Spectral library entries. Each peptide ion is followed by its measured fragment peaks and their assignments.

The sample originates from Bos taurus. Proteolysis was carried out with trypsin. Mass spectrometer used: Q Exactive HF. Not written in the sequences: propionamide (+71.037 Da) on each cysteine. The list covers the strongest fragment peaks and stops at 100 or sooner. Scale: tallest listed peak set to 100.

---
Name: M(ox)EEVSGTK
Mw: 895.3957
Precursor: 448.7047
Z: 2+
Mz: [70.066, 72.081, 74.060, 76.973, 79.724, 84.045, 84.081, 84.599, 86.097, 88.040, 101.071, 101.107, 102.055, 110.072, 112.061, 112.087, 113.137, 115.086, 120.048, 129.066, 129.102, 130.050, 130.086, 135.345, 136.075, 143.081, 143.118, 147.113, 158.092, 167.081, 169.061, 171.076, 171.113, 175.119, 182.045, 185.055, 185.092, 195.074, 212.138, 212.971, 213.087, 230.150, 234.143, 240.099, 242.149, 246.124, 248.159, 249.091, 259.074, 262.150, 273.119, 274.118, 277.085, 297.071, 297.559, 305.179, 312.663, 326.114, 350.135, 351.164, 368.145, 371.174, 380.178, 385.169, 392.213, 398.693, 406.127, 407.216, 407.701, 413.142, 416.705, 430.693, 431.202, 432.197, 437.214, 439.214, 439.711, 440.195, 487.259, 489.151, 491.281, 496.258, 535.671, 584.207, 602.317, 620.325, 623.273, 637.386, 731.345, 749.363, 759.345]
intensity: [28, 49, 65, 4, 4, 34, 55, 4, 34, 5, 17, 5, 30, 21, 5, 6, 5, 8, 5, 4, 81, 5, 29, 4, 6, 7, 57, 51, 8, 6, 5, 5, 40, 77, 7, 5, 13, 5, 5, 12, 6, 6, 11, 5, 10, 8, 16, 20, 9, 4, 5, 15, 13, 5, 5, 16, 9, 10, 7, 5, 5, 8, 13, 7, 41, 14, 6, 7, 12, 7, 100, 6, 5, 5, 4, 5, 6, 15, 21, 4, 25, 6, 4, 9, 9, 27, 4, 5, 5, 8, 23]
ann: [null, "imm V", "imm T", null, null, "imm E-H2O", "imm K-NH3", null, null, null, null, "imm K", "imm E", null, null, null, null, null, "a1", null, "y1-H2O", null, "y1-NH3", null, null, null, null, "y1", null, null, null, null, null, null, null, null, null, null, null, null, "b2-CH4SO", "y2-H2O", null, null, null, null, "y2", "a2", "b2-H2O", null, null, null, "b2", null, null, "y3", null, null, null, null, null, null, null, null, "y4", null, "b3", null, null, null, "p-CH4SO 2+", null, null, null, null, null, null, "p-NH3 2+", null, null, "y5", null, null, null, "y6-H2O", "y6", null, null, null, "y7", null]
Match confidence: secure

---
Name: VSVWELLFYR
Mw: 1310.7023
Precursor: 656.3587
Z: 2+
Mz: [93.381, 101.071, 102.055, 110.071, 113.147, 114.056, 120.081, 127.087, 129.102, 130.066, 132.081, 136.076, 147.114, 159.077, 159.092, 159.113, 159.559, 169.097, 170.060, 175.119, 183.150, 187.087, 187.107, 201.123, 216.101, 219.113, 223.144, 227.174, 229.119, 230.686, 241.155, 243.133, 258.160, 261.159, 268.165, 286.151, 288.136, 299.103, 303.555, 311.135, 316.129, 321.156, 329.108, 338.182, 355.174, 367.936, 373.188, 415.194, 429.214, 444.259, 456.766, 458.902, 468.225, 472.255, 484.218, 485.250, 496.253, 502.228, 505.257, 513.773, 514.276, 515.296, 528.281, 597.299, 598.334, 601.301, 711.418, 822.454, 829.437, 840.315, 840.459, 1009.511, 1026.537, 1125.613, 1212.646, 1213.640]
intensity: [3, 2, 3, 3, 2, 5, 10, 15, 6, 2, 5, 6, 3, 3, 59, 39, 2, 16, 8, 23, 3, 7, 42, 3, 6, 2, 4, 2, 3, 3, 2, 3, 13, 3, 47, 14, 4, 5, 3, 2, 23, 4, 2, 18, 3, 2, 4, 10, 10, 3, 3, 2, 6, 7, 10, 41, 3, 7, 12, 5, 6, 2, 4, 6, 46, 3, 66, 7, 2, 1, 87, 4, 100, 17, 14, 15]
ann: [null, null, "imm E", null, null, null, "imm F", null, null, null, null, "imm Y", null, null, "imm W", "a2", null, "b2-H2O", null, "y1", null, null, "b2", null, null, null, null, "LL internal", null, null, null, "EL internal", null, "LF internal", "b3-H2O", null, "WE-CO internal", null, null, null, "WE internal", "y2-NH3", null, "y2", "SVW-H2O internal", null, "SVW internal", "VWE internal", "WEL internal", "a4", null, null, "y3-NH3", "b4", null, "y3", null, "SVWE internal", "y7-NH3 2+", "y7 2+", null, null, "VWEL internal", null, "y4", "b5", "y5", "y6-H2O", null, null, "y6", "y7-NH3", "y7", "y8", "y9", "y9 13C"]
Match confidence: secure

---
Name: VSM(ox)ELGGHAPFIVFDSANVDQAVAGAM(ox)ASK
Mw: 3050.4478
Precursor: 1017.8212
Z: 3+
Mz: [212.959, 212.979, 262.055, 305.180, 452.218, 519.752, 523.253, 536.283, 568.282, 580.277, 587.312, 628.311, 628.810, 651.312, 750.375, 821.403, 829.407, 898.406, 941.447, 953.438, 974.503, 975.491, 994.472, 1000.502, 1038.497, 1064.499, 1071.560, 1072.550, 1135.554, 1142.532, 1156.548, 1163.570, 1255.612, 1277.605, 1279.573, 1348.648, 1354.674, 1501.729]
intensity: [10, 15, 7, 7, 7, 17, 8, 34, 100, 21, 8, 7, 10, 24, 14, 13, 7, 15, 9, 7, 8, 9, 9, 17, 29, 27, 41, 13, 66, 10, 10, 11, 23, 10, 10, 9, 21, 8]
ann: [null, null, null, "y3", "y4", null, "y5", null, null, "y6", "y7-CH4SO", "b12 2+", "b12 2+ 13C", "y7", "y8", "y9", null, "b9", null, null, null, null, "b19 2+", "y11-CH4SO", null, "y11", null, null, null, "b11", null, "y12", "b12", "y13", null, "y14", "b13", "b14"]
Match confidence: secure

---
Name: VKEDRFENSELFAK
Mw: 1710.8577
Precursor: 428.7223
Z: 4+
Mz: [120.081, 129.102, 130.050, 130.086, 136.075, 143.118, 147.113, 155.118, 158.092, 169.134, 171.114, 173.128, 175.119, 183.113, 183.149, 191.119, 197.129, 199.072, 199.180, 200.139, 201.123, 208.953, 211.145, 212.977, 215.139, 217.082, 217.137, 218.150, 219.114, 227.175, 228.171, 233.165, 234.145, 239.654, 243.134, 244.166, 261.158, 272.172, 299.138, 307.186, 311.172, 316.186, 333.214, 339.167, 350.702, 359.027, 363.179, 365.219, 371.237, 372.732, 385.260, 412.714, 412.966, 419.226, 424.636, 445.236, 451.708, 452.730, 478.302, 486.215, 487.236, 490.262, 494.726, 495.222, 503.320, 503.729, 509.749, 510.258, 518.304, 529.349, 535.744, 539.278, 544.265, 544.761, 553.267, 554.263, 580.310, 584.306, 589.339, 603.341, 603.802, 607.352, 608.787, 609.280, 613.371, 614.350, 617.790, 630.347, 631.376, 651.312, 677.287, 700.402, 744.456, 791.335, 860.349, 878.366, 972.382, 989.420, 1007.432, 1008.405]
intensity: [52, 100, 5, 22, 12, 5, 38, 3, 3, 4, 4, 4, 15, 9, 6, 8, 5, 5, 63, 7, 16, 8, 3, 7, 4, 7, 6, 42, 5, 17, 4, 11, 3, 3, 3, 4, 12, 7, 3, 6, 7, 3, 5, 5, 6, 13, 3, 45, 4, 5, 3, 3, 5, 5, 3, 3, 5, 7, 34, 3, 3, 15, 3, 4, 14, 4, 18, 5, 13, 4, 5, 6, 7, 8, 19, 4, 4, 7, 4, 6, 3, 3, 5, 7, 6, 25, 6, 5, 50, 3, 3, 5, 10, 8, 6, 5, 3, 4, 4, 3]
ann: ["imm F", "y1-H2O", null, "y1-NH3", null, null, "y1", null, null, null, null, null, null, "y3 2+", null, null, null, null, null, "y2-H2O", "y2-NH3", null, "b2-NH3", null, null, null, null, "y2", null, null, "b2", null, null, "y4 2+", null, null, null, null, null, null, null, null, null, null, null, null, null, "y3", null, null, null, null, null, null, null, null, null, "b7 2+", "y4", null, null, null, null, null, null, null, "b8 2+", null, null, null, null, null, "b9-H2O 2+", null, "b9 2+", null, null, null, "y5-H2O", null, null, null, "b10-H2O 2+", "b10-NH3 2+", null, null, "b10 2+", null, null, null, null, null, null, null, null, null, null, null, null, null]
Match confidence: secure

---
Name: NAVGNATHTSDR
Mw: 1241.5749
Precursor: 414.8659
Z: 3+
Mz: [86.097, 87.056, 88.040, 101.071, 102.055, 110.072, 112.087, 113.071, 115.050, 115.087, 124.040, 127.050, 129.102, 129.113, 130.087, 136.076, 141.066, 141.085, 143.119, 147.113, 157.098, 158.093, 169.062, 171.114, 172.072, 175.119, 185.165, 186.087, 195.088, 197.127, 199.180, 210.125, 213.086, 213.161, 223.108, 226.119, 227.176, 238.118, 239.114, 240.135, 243.109, 251.103, 267.147, 268.129, 271.140, 285.156, 286.152, 299.139, 303.564, 308.147, 342.178, 349.665, 358.672, 366.202, 374.173, 377.178, 383.222, 385.183, 386.213, 387.274, 394.188, 396.684, 397.179, 397.510, 399.235, 401.215, 403.514, 406.227, 406.710, 433.686, 442.204, 442.697, 451.210, 453.200, 461.709, 462.203, 470.717, 471.210, 478.225, 479.720, 511.736, 520.246, 529.254, 534.252, 569.765, 570.265, 572.277, 588.173, 597.278, 604.340, 615.285, 616.310, 625.380, 633.311, 716.331, 732.399, 787.373, 788.366, 959.425, 968.421]
intensity: [40, 30, 35, 7, 8, 44, 8, 10, 8, 8, 8, 6, 59, 6, 10, 7, 38, 5, 18, 23, 8, 100, 6, 5, 20, 60, 6, 56, 8, 5, 5, 9, 5, 6, 17, 12, 6, 9, 6, 12, 9, 11, 5, 8, 10, 14, 6, 11, 6, 24, 6, 9, 19, 9, 6, 12, 13, 10, 17, 5, 24, 6, 7, 8, 5, 7, 10, 8, 5, 5, 5, 15, 14, 6, 6, 13, 20, 18, 44, 96, 5, 12, 35, 6, 6, 6, 27, 5, 5, 11, 36, 12, 6, 7, 31, 5, 15, 6, 6, 10]
ann: [null, "a1", "imm D", null, null, "imm H", "imm R-NH3", null, null, null, null, null, "VG-CO internal", "imm R", null, null, null, null, "AV-CO internal", null, "VG internal", "a2", "b2-NH3", "AV internal", "GN internal", "y1", null, "b2", null, null, null, null, null, null, null, null, null, null, "TH internal", null, "GNA internal", null, "b3-H2O", "b3-NH3", "VGN internal", "b3", null, "y5-H2O 2+", null, "y5 2+", "b4", "y6-H2O 2+", "y6 2+", null, null, "y3", null, "y7-H2O 2+", null, null, "y7 2+", null, null, null, null, null, null, null, null, null, "y8-H2O 2+", "y8-NH3 2+", "y8 2+", null, null, null, "y9-H2O 2+", "y9-NH3 2+", "y4", "y9 2+", null, "y10-H2O 2+", "y10 2+", null, null, null, null, null, "y5-H2O", null, "y5", null, null, null, "y6", null, "y7", null, null, null]
Match confidence: secure